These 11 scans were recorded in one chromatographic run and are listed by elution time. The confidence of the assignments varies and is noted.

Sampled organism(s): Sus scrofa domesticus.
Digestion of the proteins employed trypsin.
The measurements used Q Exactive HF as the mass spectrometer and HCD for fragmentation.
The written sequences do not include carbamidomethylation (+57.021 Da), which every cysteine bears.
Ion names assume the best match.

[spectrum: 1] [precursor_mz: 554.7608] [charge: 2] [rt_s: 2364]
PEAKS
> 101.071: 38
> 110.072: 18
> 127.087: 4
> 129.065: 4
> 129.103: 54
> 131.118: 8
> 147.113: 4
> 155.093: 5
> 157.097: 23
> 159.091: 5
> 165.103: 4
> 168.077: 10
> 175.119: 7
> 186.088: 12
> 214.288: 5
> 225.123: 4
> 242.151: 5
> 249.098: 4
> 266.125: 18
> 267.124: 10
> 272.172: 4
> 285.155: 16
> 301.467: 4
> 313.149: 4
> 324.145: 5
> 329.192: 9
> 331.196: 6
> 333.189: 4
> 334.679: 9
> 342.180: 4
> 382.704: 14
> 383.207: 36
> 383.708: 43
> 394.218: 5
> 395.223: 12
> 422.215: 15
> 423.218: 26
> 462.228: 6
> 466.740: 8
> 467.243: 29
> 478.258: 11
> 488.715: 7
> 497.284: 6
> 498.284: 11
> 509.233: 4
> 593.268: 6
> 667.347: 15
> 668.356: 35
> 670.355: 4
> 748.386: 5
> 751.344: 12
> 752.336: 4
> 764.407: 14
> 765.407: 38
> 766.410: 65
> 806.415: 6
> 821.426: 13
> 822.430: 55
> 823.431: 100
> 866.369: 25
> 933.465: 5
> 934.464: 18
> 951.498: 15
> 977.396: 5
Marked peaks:
175.119: y1+ +R
333.189: y3+ +AS
462.228: y4+ +E
593.268: y5+ +M
751.344: y7+ +SA
866.369: y8+ +D
242.151: b2+ +LQ
324.145: y6-NH3++
977.396: y9-NH3+
488.715: y9-H2O++
225.123: b2-NH3+
101.071: imm(Q)
Match: LQDSAMEASR picked at isotope +1
How sure: 0.85
Next best: something else 0.15

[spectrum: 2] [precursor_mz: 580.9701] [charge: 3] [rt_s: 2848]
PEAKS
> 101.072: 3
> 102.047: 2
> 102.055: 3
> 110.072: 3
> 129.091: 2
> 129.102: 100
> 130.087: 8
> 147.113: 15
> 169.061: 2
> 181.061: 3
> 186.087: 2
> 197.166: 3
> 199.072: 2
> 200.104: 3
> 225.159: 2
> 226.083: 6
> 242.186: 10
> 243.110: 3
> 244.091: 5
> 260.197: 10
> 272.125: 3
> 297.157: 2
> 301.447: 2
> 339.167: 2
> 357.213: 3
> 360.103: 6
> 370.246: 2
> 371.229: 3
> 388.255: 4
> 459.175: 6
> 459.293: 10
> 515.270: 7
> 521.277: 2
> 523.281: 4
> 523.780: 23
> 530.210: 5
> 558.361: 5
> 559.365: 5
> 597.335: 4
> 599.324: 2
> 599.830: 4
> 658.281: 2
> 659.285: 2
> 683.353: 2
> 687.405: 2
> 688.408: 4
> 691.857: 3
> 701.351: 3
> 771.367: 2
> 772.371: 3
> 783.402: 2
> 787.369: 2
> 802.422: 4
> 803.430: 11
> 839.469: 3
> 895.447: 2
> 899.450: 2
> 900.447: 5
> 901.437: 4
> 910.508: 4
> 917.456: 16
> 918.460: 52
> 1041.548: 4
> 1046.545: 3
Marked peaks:
147.113: y1+ +K
260.197: y2+ +I
597.335: y5+ +HEA
839.469: y7+ +NK
910.508: y8+ +A
1041.548: y9+ +M
521.277: y9++
599.324: y11++ +GV
691.857: y13++ +GQ
244.091: b2+ +EN
129.102: y1-H2O+
130.087: y1-NH3+
242.186: y2-H2O+
683.353: y13-NH3++
226.083: b2-H2O+
339.167: b3-H2O+
102.055: a1+
101.072: imm(Q)
110.072: imm(H)
599.830: y11++ 13C
Match: ENLGQGVMANKHEAIK picked at isotope +2
How sure: 0.99
Next best: none found

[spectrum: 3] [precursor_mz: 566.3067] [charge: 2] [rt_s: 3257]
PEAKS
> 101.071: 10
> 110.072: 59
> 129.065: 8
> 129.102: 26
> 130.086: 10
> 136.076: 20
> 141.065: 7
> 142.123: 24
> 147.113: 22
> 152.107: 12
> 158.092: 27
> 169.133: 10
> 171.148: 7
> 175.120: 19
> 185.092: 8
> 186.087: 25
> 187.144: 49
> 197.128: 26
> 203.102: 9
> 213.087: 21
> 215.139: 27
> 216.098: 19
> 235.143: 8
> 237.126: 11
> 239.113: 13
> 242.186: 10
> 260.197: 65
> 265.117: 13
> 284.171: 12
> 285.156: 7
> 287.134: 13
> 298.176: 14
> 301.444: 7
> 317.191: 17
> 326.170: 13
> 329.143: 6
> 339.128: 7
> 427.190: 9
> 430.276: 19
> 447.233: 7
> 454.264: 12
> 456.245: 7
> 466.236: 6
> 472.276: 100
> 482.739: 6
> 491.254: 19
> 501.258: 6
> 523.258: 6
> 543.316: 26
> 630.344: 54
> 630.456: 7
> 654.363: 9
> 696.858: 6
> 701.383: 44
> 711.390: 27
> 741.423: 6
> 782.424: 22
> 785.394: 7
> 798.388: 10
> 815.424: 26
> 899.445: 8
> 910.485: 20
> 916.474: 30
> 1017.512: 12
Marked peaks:
147.113: y1+ +K
260.197: y2+ +L
472.276: y4+ +PD
543.316: y5+ +A
630.344: y6+ +S
701.383: y7+ +A
815.424: y8+ +N
916.474: y9+ +T
1017.512: y10+ +T
215.139: b2+ +LT
129.102: y1-H2O+
130.086: y1-NH3+
242.186: y2-H2O+
454.264: y4-H2O+
899.445: y9-NH3+
197.128: b2-H2O+
298.176: b3-H2O+
187.144: a2+
158.092: internal-NA-CO
185.092: internal-PD-CO
186.087: internal-NA
203.102: internal-TT
213.087: internal-PD
216.098: internal-TN
287.134: internal-TNA
326.170: internal-PDL
Match: LTTNASAPDLK picked at isotope +1
How sure: 0.99
Next best: none found

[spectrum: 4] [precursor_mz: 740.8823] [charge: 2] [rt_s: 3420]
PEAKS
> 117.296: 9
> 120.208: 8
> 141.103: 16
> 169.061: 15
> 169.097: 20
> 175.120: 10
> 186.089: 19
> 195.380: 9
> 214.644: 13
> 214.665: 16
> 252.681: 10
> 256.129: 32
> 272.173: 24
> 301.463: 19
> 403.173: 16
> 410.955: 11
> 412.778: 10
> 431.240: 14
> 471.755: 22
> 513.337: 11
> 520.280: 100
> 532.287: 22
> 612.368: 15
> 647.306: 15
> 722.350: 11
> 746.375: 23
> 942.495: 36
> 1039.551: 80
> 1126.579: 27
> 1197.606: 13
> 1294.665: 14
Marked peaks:
175.120: y1+ +R
431.240: y4+ +AQG
532.287: y5+ +T
647.306: y6+ +D
746.375: y7+ +V
942.495: y9+ +PV
471.755: y9++
1039.551: y10+ +P
520.280: y10++
1126.579: y11+ +S
1197.606: y12+ +A
1294.665: y13+ +P
186.089: b2+ +GQ
169.061: b2-NH3+
141.103: internal-PA-CO
169.097: internal-PA
256.129: internal-PAS
Match: GQPASPPVVDTAQGR picked at isotope +1
How sure: 0.99
Next best: none found

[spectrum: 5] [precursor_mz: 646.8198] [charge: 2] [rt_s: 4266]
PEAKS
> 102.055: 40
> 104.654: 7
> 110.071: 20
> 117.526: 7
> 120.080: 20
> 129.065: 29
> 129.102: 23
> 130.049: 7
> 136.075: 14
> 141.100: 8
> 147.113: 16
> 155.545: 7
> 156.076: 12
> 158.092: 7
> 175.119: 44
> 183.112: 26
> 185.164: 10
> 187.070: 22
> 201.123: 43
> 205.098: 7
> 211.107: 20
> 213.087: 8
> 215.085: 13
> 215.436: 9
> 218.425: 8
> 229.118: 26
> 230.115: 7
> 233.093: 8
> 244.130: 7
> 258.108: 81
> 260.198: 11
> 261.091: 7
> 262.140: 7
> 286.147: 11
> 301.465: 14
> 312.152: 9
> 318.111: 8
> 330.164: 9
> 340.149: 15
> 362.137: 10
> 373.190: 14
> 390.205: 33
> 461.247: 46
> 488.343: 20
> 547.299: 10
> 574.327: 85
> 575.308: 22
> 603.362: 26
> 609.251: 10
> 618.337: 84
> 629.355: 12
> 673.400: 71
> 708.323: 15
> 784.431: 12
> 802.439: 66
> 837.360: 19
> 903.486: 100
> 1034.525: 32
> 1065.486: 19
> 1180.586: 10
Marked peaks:
175.119: y1+ +R
390.205: y3+ +SQ
461.247: y4+ +A
574.327: y5+ +L
673.400: y6+ +V
802.439: y7+ +E
903.486: y8+ +T
1034.525: y9+ +M
129.065: b2+ +AG
258.108: b3+ +E
158.092: y1-NH3+
286.147: y2-NH3+
784.431: y7-H2O+
230.115: a3+
187.070: internal-GE
201.123: internal-EV-CO
205.098: internal-MT-CO
211.107: internal-EV-H2O
215.085: internal-MT-H2O
229.118: internal-EV
233.093: internal-MT
261.091: internal-EM
312.152: internal-TEV-H2O
318.111: internal-GEM
330.164: internal-TEV
362.137: internal-EMT
102.055: imm(E)
Match: AGEMTEVLASQR picked at isotope +1
How sure: 0.99
Next best: none found

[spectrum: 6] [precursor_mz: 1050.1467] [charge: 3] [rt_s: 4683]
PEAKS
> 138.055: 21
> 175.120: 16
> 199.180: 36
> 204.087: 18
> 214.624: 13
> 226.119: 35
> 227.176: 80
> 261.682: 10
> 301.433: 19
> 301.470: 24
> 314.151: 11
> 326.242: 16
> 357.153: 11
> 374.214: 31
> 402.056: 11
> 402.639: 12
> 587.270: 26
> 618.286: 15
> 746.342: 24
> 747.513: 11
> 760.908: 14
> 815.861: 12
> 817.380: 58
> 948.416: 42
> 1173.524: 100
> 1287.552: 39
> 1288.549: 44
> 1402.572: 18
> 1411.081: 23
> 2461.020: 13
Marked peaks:
175.120: y1+ +R
374.214: y3+ +AQ
618.286: y5+ +ED
746.342: y6+ +Q
817.380: y7+ +A
948.416: y8+ +M
1173.524: y10+ +PQ
587.270: y10++
1288.549: y11+ +N[Deamidated]
1411.081: y24++
227.176: b2+ +LL
326.242: b3+ +V
1402.572: y24-NH3++
199.180: a2+
226.119: internal-PQ
357.153: internal-NQN
Match: LLVSMCQGNRDENQNVN[Deamidated]PQMAQEDAQR picked at isotope +2
How sure: 0.40
Next best: LLVSMCQGNRDENQNVNPQMAQEDAQR picked at isotope +3 0.15; LLVSMCQGNRDEN[Deamidated]QNVNPQMAQEDAQR picked at isotope +2 0.10; LLVSMCQGN[Deamidated]RDENQNVNPQMAQEDAQR picked at isotope +2 0.10; something else 0.25
Either deamidation, or the instrument picked a heavier isotope.

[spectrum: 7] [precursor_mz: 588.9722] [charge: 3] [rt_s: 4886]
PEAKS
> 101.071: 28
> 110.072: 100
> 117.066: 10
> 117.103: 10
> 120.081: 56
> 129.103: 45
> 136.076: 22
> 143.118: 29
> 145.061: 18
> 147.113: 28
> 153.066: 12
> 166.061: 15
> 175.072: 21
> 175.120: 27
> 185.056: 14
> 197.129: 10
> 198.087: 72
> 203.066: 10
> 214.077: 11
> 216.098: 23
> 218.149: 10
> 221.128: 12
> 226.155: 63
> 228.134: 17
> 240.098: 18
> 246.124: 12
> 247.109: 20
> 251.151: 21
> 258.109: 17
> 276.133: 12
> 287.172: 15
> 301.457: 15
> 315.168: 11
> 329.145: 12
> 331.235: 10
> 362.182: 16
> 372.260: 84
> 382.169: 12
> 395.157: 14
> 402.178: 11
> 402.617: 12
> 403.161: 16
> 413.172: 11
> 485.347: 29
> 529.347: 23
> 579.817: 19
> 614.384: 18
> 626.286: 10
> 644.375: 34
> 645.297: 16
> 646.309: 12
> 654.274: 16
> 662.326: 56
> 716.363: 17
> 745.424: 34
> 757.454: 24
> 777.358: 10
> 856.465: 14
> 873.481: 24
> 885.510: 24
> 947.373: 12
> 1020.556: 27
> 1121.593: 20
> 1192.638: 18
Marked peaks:
147.113: y1+ +K
372.260: y3+ +PK
485.347: y4+ +L
614.384: y5+ +E
745.424: y6+ +M
873.481: y7+ +Q
1020.556: y8+ +F
1121.593: y9+ +T
1192.638: y10+ +A
145.061: b2+ +GS
216.098: b3+ +A
315.168: b4+ +V
129.103: y1-H2O+
856.465: y7-NH3+
716.363: y12-H2O++
198.087: b3-H2O+
626.286: b7-NH3+
117.066: a2+
287.172: a4+
329.145: internal-QEA
101.071: imm(Q)
120.081: imm(F)
Match: GSAVQEATFQMELPKK picked at isotope +1
How sure: 0.99
Next best: none found

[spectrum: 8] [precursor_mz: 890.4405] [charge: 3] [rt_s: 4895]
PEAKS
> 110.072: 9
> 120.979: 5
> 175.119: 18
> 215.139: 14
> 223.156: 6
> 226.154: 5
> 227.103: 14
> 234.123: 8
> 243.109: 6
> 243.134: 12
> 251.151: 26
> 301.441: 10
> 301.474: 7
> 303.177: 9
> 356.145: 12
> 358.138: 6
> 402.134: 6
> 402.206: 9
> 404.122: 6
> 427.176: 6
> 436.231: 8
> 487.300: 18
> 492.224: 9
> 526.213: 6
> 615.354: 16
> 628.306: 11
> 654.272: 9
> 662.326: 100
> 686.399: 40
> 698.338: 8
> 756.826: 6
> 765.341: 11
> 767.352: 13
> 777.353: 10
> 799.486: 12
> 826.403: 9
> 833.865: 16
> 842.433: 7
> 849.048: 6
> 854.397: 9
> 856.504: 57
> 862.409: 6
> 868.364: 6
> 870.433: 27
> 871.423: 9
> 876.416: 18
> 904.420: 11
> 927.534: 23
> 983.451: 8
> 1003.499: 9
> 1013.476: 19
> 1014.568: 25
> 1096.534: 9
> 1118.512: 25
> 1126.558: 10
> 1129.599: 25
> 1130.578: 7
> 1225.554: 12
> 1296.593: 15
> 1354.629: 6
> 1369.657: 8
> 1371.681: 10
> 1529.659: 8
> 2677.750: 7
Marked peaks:
175.119: y1+ +R
303.177: y2+ +Q
487.300: y4+ +AL
615.354: y5+ +Q
686.399: y6+ +A
799.486: y7+ +L
856.504: y8+ +G
927.534: y9+ +A
1014.568: y10+ +S
1129.599: y11+ +D
1371.681: y14+ +GGQ
243.134: b2+ +LE
698.338: b6+
870.433: b8+ +AT
1096.534: b10+ +PE
1225.554: b11+ +E
1296.593: b12+ +A
215.139: a2+
842.433: a8+
243.109: internal-GGQ
356.145: internal-PEE
358.138: internal-GGQD
628.306: internal-PSRDAT
Match: LEPSRDATPEEAGGQDSAGLAQALQR picked at isotope +2
How sure: 0.99
Next best: none found

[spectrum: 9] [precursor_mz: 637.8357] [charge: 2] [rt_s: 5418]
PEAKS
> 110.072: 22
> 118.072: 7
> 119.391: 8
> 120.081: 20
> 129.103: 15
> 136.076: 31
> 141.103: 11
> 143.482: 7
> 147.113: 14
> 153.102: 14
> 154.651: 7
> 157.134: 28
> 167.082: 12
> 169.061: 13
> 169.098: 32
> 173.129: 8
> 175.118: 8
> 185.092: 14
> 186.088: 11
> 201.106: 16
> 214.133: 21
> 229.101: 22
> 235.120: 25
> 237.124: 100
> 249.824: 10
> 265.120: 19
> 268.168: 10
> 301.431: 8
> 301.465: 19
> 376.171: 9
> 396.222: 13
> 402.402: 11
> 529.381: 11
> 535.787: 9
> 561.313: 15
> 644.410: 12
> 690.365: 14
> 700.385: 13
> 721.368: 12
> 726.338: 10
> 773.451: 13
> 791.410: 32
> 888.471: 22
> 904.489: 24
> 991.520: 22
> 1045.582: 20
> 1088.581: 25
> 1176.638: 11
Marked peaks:
175.118: y1+ +R
561.313: y4+ +LCL
690.365: y5+ +E
791.410: y6+ +T
904.489: y7+ +L
991.520: y8+ +S
1088.581: y9+ +P
186.088: b2+ +AN
535.787: y9-H2O++
169.061: b2-NH3+
Match: ANPSLTELCLR picked at isotope +1
How sure: 0.99
Next best: none found

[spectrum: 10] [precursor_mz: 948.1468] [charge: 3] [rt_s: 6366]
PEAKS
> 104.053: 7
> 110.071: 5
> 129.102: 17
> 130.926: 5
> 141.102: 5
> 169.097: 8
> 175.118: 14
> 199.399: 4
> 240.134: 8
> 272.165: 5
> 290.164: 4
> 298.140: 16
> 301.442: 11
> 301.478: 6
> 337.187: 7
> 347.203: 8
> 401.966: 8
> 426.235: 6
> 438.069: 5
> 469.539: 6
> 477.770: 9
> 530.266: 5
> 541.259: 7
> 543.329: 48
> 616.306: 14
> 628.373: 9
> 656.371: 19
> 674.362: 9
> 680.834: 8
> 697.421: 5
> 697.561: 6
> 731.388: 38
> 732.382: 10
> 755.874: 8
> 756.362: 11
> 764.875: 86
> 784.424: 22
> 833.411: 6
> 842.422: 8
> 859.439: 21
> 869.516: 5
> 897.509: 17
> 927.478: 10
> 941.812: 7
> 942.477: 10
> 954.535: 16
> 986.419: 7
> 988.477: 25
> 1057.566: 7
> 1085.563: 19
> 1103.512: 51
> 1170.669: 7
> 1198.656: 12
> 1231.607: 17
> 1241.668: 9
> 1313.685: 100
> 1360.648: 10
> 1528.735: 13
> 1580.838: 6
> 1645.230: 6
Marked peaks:
175.118: y1+ +R
347.203: y3+ +TA
543.329: y5+ +PV
272.165: y5++
674.362: y6+ +M
731.388: y7+ +G
859.439: y8+ +Q
988.477: y9+ +E
1103.512: y10+ +D
1231.607: y11+ +K
616.306: y11++
1360.648: y12+ +E
680.834: y12++
1528.735: y14+ +PA
764.875: y14++
656.371: b6+
784.424: b7+ +Q
897.509: b8+ +L
954.535: b9+ +G
477.770: b9++
1085.563: b10+ +M
1198.656: b11+ +L
1313.685: b12+ +D
927.478: b17++
842.422: y8-NH3+
755.874: y14-H2O++
756.362: y14-NH3++
732.382: b14-H2O++
628.373: a6+
869.516: a8+
1170.669: a11+
941.812: p-H2O+++
141.102: internal-PA-CO
169.097: internal-PA
298.140: internal-PAE
426.235: internal-PAEK
541.259: internal-PAEKD
104.053: imm(M)
Match: SRDLAIQLGMLDPAEKDEQGMPVTAR picked at isotope +1
How sure: 0.99
Next best: none found

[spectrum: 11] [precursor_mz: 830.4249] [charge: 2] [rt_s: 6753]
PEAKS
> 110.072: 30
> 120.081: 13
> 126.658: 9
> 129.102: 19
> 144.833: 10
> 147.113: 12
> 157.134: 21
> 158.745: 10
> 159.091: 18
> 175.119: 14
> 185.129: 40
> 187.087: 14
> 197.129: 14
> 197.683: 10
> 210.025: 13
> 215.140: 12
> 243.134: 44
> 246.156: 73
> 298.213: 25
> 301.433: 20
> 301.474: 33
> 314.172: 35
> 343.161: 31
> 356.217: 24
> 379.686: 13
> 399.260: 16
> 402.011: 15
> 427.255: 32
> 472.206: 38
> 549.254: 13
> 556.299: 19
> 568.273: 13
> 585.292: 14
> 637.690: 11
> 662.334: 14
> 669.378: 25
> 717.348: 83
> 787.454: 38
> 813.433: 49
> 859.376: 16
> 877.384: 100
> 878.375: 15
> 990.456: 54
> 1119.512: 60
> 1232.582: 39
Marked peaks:
175.119: y1+ +R
246.156: y2+ +A
549.254: y5+ +STD
717.348: y7+ +PA
877.384: y8+ +C
990.456: y9+ +I
1119.512: y10+ +E
1232.582: y11+ +L
185.129: b2+ +LA
298.213: b3+ +L
427.255: b4+ +E
669.378: b6+ +LE
859.376: y8-H2O+
157.134: a2+
399.260: a4+
215.140: internal-LE-CO
243.134: internal-LE
314.172: internal-ALE
356.217: internal-LEL
472.206: internal-PASTD
Match: LALELEICPASTDAR picked at isotope +1
How sure: 0.99
Next best: none found